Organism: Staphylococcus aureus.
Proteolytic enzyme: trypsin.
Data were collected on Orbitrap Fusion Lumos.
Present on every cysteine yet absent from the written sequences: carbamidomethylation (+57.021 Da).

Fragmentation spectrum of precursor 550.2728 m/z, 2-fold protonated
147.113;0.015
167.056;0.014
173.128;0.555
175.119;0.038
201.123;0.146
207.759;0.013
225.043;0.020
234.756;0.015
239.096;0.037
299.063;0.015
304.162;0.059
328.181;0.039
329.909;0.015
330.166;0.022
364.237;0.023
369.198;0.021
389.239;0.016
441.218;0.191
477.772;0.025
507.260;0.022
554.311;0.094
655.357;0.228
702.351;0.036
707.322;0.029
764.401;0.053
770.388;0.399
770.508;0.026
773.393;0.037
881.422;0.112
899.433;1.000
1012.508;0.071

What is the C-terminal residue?
Arginine (R).

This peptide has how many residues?
The peptide has 9 residues.

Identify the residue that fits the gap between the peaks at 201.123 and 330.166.
The peaks are 129.043 apart, matching glutamate (E) with residue mass 129.043.

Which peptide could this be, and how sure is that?
SLEDTLHER
Conf.: secure, 99%

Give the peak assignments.
899.433 y7 | 173.128 a2 | 770.388 y6 | 655.357 y5 | 441.218 y3 | 201.123 b2 | 881.422 y7-H2O | 554.311 y4 | 1012.508 y8 | 304.162 y2 | 328.181 y5^2 | 175.119 y1 | 330.166 b3

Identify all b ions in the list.
b2 and b3.

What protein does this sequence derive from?
ATP-dependent Clp protease ATP-binding subunit ClpC (clpC, Q99W78), residues 501 to 509.